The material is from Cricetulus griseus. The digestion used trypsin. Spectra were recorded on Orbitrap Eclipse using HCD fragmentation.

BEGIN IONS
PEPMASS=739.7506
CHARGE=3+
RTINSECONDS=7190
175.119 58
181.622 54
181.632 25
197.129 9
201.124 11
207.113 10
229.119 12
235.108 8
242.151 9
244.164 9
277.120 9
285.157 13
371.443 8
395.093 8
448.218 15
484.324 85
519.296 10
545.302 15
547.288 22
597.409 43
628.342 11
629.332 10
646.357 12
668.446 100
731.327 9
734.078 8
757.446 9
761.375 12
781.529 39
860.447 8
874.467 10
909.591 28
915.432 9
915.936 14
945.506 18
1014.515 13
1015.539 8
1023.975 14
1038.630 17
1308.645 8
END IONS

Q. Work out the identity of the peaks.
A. y1 (175.119) | y4 (484.324) | y5 (597.409) | y6 (668.446) | y7 (781.529) | y8 (909.591) | y9 (1038.630) | b3 (285.157) | b4 (448.218) | b5 (547.288) | b6 (646.357) | b8 (874.467) | b9 (945.506) | b12 (1308.645) | b6-H2O (628.342) | b6-NH3 (629.332) | a5 (519.296) | precursor-NH3³⁺ (734.078) | internal PV (197.129) | internal DL-CO (201.124) | internal SF-CO (207.113) | internal DL (229.119) | internal SF (235.108) | internal QL (242.151) | internal FE (277.120)

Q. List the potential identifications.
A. VGQYVVDLASFEQLALPVLR - 99%

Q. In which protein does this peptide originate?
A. Nucleoside-triphosphatase C1orf57 (Ntpcr, G3GWZ6), residues 78 to 97.

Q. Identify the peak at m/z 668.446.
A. The signal at m/z 668.446 is annotated y6: the last 6 residues (ALPVLR), charge 1+.

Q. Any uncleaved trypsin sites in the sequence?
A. It has none.